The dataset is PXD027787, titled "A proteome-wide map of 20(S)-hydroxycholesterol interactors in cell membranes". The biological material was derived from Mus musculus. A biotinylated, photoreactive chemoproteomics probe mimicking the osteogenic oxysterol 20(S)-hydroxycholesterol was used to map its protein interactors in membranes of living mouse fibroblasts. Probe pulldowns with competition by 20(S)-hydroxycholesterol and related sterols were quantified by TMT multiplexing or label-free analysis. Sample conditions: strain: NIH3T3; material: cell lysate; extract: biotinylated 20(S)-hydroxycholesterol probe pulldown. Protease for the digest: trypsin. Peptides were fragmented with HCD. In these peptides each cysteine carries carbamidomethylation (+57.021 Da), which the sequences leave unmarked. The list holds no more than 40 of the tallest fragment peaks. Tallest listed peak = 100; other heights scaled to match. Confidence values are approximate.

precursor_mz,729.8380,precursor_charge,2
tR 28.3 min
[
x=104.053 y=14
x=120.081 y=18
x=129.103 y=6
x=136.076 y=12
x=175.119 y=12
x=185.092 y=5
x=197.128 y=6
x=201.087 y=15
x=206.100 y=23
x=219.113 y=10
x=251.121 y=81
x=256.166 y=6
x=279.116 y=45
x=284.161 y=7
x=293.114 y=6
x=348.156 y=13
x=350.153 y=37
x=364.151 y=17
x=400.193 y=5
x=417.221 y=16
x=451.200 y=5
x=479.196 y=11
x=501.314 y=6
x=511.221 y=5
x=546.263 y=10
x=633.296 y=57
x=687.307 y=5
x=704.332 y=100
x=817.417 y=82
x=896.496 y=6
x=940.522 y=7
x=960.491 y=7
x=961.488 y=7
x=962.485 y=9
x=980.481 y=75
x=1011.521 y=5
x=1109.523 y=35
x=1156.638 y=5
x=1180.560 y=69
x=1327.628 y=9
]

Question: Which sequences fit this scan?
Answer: {"MFAEYLASENQR": "firm, 99%"}

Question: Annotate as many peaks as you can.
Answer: y1 +R = 175.119, y3 +NQ = 417.221, y4 +E = 546.263, y5 +S = 633.296, y6 +A = 704.332, y7 +L = 817.417, y8 +Y = 980.481, y9 +E = 1109.523, y10 +A = 1180.560, y11 +F = 1327.628, b2 +MF = 279.116, b3 +A = 350.153, b4 +E = 479.196, y3-NH3 = 400.193, y6-NH3 = 687.307, a2 = 251.121, a4 = 451.200, int. AE = 201.087, int. FA = 219.113, int. EY = 293.114, int. FAE = 348.156, int. AEY = 364.151, int. FAEY = 511.221, immonium M = 104.053, immonium F = 120.081, immonium Y = 136.076

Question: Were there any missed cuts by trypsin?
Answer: None.

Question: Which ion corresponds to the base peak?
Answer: Identity of m/z 704.332: y6 - the last 6 residues (ASENQR), charge 1+.